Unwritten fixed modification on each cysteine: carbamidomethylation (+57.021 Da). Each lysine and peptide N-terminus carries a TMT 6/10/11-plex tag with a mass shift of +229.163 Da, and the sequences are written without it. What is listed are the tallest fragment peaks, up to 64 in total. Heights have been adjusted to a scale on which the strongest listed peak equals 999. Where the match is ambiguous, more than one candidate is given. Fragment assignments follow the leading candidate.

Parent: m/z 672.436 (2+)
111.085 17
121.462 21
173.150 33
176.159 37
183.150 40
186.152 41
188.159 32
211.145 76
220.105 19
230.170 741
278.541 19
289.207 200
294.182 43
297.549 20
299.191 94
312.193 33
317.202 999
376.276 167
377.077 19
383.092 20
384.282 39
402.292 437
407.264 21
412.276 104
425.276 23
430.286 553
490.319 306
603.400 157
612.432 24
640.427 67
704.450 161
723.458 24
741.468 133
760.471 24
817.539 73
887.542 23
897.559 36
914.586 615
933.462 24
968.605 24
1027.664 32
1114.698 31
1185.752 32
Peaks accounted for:
ion	m/z
y1 +K	376.276
y2 +N	490.319
y3 +I	603.400
y4 +T	704.450
y5 +L	817.539
y6 +P	914.586
y7 +I	1027.664
b1 +S	317.202
b2 +I	430.286
b4 +PL	640.427
b5 +T	741.468
b7 +IN	968.605
y6-NH3	897.559
b2-H2O	412.276
b5-H2O	723.458
a1	289.207
a2	402.292
a4	612.432
int(IP-CO)	183.150
int(IP)	211.145
int(PLT-H2O)	294.182
int(PLT)	312.193
int(IPLT)	425.276
whole tag	230.170
Top hit: SIPLTINK
Match confidence: confident
PTMs: only the fixed ones; Molecular formula: C56[13C]8H112N12[15N]2O16; Monoisotopic mass: 1342.8590 Da; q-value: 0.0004; Protein: Breakpoint cluster region protein (BCR, P11274); Organism: Homo sapiens

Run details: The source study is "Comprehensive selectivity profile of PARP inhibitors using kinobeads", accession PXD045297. The sample was obtained from Homo sapiens. The sample: material: lysate mix of HEK293, K-562, HepG2 cells and placenta; method: kinobeads pull-down, TMT labelled. Digestion protease: trypsin.